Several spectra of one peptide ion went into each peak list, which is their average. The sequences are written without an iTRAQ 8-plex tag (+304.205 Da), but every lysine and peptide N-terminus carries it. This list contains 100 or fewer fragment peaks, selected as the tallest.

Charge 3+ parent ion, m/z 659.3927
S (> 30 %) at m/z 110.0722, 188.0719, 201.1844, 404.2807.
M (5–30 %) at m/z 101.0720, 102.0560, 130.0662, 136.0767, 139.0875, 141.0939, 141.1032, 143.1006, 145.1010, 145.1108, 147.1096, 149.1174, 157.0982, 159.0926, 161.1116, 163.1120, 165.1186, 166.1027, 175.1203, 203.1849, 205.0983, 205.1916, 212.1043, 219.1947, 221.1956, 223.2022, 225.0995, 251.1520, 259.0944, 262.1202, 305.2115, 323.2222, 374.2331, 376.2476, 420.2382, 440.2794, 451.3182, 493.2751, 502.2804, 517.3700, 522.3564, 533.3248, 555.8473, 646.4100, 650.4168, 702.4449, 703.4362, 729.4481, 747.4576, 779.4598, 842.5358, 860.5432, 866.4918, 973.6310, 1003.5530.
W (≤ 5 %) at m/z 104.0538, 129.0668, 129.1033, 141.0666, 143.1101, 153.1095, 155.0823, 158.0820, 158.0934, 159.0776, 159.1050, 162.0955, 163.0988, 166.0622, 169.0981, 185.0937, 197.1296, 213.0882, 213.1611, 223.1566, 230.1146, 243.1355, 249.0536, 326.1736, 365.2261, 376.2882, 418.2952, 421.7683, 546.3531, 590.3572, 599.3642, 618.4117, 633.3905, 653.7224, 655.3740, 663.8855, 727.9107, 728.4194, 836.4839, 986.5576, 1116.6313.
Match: VLETILHSEQAK
Reliability: 99%
Modified residues: only the fixed ones | Molecular formula: C74[13C]14H150N22[15N]2O26 | Explained intensity: 42% | Bond coverage: 11 of 11 | Species: Escherichia coli
Assignments: Imm-Q (101.07) | Imm-E (102.06) | Imm-H (110.07) | cleaved tag (305.21) | a1 (376.29) | b1 (404.28) | y1 (451.32) | y6-H2O 2+ (493.28) | y6 2+ (502.28) | b2 (517.37) | y2 (522.36) | b7 2+ (555.85) | b8-H2O 2+ (590.36) | b8 2+ (599.36) | a3 (618.41) | y3-NH3 (633.39) | b3 (646.41) | y3 (650.42) | precursor-NH3 3+ (653.72) | b9 2+ (663.89) | b10 2+ (727.91) | b10 2+ 13C (728.42) | b4-H2O (729.45) | b4 (747.46) | y4 (779.46) | b5-H2O (842.54) | b5 (860.54) | y5 (866.49) | b6 (973.63) | y6 (1003.55) | y7 (1116.63)

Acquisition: Species: Escherichia coli. Method used for fragmentation: HCD.